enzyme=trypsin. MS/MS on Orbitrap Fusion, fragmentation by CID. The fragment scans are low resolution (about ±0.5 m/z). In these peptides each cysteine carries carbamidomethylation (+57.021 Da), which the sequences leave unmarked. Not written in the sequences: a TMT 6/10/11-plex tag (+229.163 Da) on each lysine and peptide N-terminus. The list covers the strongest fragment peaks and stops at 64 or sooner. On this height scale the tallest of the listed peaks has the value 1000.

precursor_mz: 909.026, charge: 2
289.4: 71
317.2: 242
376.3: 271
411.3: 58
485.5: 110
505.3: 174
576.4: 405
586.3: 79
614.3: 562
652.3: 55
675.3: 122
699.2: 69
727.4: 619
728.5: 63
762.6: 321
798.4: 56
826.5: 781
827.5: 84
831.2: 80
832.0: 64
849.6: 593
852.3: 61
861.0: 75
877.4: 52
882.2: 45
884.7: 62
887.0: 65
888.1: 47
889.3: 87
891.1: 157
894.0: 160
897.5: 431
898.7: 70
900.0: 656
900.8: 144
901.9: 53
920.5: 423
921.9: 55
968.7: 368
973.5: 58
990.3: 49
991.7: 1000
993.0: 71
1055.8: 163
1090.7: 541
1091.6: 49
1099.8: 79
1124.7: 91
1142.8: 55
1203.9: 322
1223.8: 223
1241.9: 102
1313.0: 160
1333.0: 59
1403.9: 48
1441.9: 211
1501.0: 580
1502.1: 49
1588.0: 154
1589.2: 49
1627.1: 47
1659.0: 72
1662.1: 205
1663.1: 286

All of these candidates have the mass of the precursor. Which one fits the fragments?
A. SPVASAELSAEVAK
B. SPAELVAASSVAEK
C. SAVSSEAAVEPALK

SPAELVAASSVAEK, listed as B. b and y ions matched to peaks: 7 for A, 25 for B and 5 for C.

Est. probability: 99%
Matched peaks: 289.4 is a1, 317.2 is b1, 376.3 is y1, 485.5 is b3, 505.3 is y2, 576.4 is y3, 586.3 is a4, 614.3 is b4, 675.3 is y4, 727.4 is b5, 728.5 is b5 13C, 762.6 is y5, 826.5 is b6, 827.5 is b6 13C, 849.6 is y6, 897.5 is b7, 898.7 is b7 13C, 900.0 is prec-H2O 2+, 920.5 is y7, 968.7 is b8, 973.5 is y8-H2O, 991.7 is y8, 1055.8 is b9, 1090.7 is y9, 1091.6 is y9 13C, 1124.7 is b10-H2O, 1142.8 is b10, 1203.9 is y10, 1223.8 is b11-H2O, 1241.9 is b11, 1313.0 is b12, 1333.0 is y11, 1403.9 is y12, 1441.9 is b13, 1501.0 is y13, 1502.1 is y13 13C